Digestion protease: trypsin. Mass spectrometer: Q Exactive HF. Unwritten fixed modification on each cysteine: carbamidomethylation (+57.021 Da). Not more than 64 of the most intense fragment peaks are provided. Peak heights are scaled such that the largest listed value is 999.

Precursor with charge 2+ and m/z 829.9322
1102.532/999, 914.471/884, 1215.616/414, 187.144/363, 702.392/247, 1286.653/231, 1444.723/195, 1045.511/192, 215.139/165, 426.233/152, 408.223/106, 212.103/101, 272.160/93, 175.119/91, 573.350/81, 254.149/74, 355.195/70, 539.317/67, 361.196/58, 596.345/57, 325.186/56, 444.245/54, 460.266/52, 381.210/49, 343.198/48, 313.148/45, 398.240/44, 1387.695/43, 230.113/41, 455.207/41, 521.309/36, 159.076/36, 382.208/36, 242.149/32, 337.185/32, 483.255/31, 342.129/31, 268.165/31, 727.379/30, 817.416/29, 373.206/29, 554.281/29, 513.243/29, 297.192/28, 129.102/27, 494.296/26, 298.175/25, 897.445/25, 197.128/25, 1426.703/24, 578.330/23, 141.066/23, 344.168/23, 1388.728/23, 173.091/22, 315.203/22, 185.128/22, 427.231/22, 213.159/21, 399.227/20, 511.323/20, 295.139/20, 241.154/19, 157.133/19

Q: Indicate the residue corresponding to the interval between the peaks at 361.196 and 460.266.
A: The gap equals 99.070 and corresponds to valine (V), which has a residue mass of 99.068.

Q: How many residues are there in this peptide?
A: Number of residues: 15.

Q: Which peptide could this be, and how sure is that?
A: TLGTALGMPDEIVWR (99%)

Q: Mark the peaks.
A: 141.07 (int(GT-H2O)) | 157.13 (int(AL-CO)) | 159.08 (int(GT)) | 173.09 (int(TA)) | 175.12 (y1) | 185.13 (int(AL)) | 187.14 (a2) | 197.13 (b2-H2O) | 212.10 (int(GTA-H2O)) | 213.16 (int(IV)) | 215.14 (b2) | 230.11 (int(GTA)) | 242.15 (int(ALG)) | 254.15 (b3-H2O) | 272.16 (b3) | 342.13 (int(PDE)) | 343.20 (int(LGTA)) | 344.17 (y2-NH3) | 355.20 (b4-H2O) | 361.20 (y2) | 373.21 (b4) | 426.23 (b5-H2O) | 444.25 (b5) | 460.27 (y3) | 539.32 (b6-H2O) | 554.28 (int(PDEIV)) | 573.35 (y4) | 702.39 (y5) | 727.38 (b8-H2O) | 817.42 (y6) | 897.45 (y7-NH3) | 914.47 (y7) | 1045.51 (y8) | 1102.53 (y9) | 1215.62 (y10) | 1286.65 (y11) | 1387.70 (y12) | 1426.70 (y13-H2O) | 1444.72 (y13)

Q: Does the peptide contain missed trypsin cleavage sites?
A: The peptide contains none.